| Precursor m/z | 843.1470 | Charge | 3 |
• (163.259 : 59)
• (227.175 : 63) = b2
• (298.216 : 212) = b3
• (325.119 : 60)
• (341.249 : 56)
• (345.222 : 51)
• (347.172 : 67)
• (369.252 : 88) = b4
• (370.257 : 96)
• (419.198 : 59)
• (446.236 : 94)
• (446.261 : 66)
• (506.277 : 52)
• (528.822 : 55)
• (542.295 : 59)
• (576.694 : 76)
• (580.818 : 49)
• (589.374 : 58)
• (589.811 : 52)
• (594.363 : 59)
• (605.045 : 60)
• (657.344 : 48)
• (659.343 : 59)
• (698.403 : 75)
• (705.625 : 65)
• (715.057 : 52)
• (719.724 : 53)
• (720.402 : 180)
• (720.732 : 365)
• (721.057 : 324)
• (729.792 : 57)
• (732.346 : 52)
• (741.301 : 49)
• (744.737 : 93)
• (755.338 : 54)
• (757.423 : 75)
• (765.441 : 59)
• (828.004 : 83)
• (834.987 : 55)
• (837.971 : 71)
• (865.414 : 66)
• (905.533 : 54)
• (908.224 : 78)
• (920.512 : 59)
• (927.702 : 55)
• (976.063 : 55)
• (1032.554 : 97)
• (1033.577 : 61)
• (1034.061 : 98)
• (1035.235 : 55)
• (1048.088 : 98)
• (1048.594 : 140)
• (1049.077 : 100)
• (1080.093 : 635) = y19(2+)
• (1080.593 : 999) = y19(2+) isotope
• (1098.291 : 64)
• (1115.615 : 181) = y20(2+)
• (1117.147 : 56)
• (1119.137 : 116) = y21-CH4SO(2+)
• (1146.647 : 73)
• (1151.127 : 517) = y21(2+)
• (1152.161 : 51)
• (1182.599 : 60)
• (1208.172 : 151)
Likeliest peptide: ILAAPVELALVIM[Oxidation]KDLSQNFPTK (60%); or other (40%)

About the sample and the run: The biological material was derived from Bos taurus. The sample: material: feces; setting: rewilded free-ranging herd, forest and coastal foraging; extract: microbial cell protein, in-gel tryptic digest. Digestion enzyme: trypsin. Acquisition instrument: timsTOF Pro.